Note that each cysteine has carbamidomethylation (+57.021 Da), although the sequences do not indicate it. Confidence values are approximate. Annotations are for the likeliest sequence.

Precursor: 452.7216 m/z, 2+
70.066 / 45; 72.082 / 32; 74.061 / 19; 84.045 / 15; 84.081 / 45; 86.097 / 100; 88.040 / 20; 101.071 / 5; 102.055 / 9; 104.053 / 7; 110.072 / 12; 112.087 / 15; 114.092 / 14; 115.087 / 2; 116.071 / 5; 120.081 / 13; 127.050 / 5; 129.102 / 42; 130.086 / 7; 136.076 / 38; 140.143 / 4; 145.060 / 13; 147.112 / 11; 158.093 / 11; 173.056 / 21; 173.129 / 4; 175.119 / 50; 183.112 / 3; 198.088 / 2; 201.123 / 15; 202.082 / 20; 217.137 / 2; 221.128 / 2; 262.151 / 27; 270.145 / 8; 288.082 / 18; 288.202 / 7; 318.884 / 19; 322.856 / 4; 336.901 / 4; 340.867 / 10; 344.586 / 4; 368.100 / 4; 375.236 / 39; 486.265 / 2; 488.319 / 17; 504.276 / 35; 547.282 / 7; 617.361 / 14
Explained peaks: immonium V 72.082, immonium T 74.061, immonium E-H2O 84.045, immonium L/I 86.097, a1+ 88.040, immonium E 102.055, immonium R-NH3 112.087, a2+ 145.060, y1-NH3+ 158.093, b2+ 173.056, int(TV-CO) 173.129, y1+ 175.119, int(TV-H2O) 183.112, int(TV) 201.123, b3+ 288.082, y3+ 375.236, y4-H2O+ 486.265, y4+ 504.276, y5+ 617.361
Sequence: DGDIETVR
Reliability: likely, 70%
Other candidates: DGDLETVR [unlikely, 25%]
Observed mass: 903.429 Da

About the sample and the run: The sample under study is from Arabidopsis thaliana. Experimental condition: strain: Col-0; material: roots; treatment: naphthyl acetic acid; dose: 5 µM; time: 3 days after treatment (17 days growth); medium: 0.3x Murashige and Skoog, 1% sucrose, liquid; extract: anti-GFP co-immunoprecipitation of crosslinked microsomes. Enzyme used for proteolysis: trypsin. These spectra were measured on Q Exactive.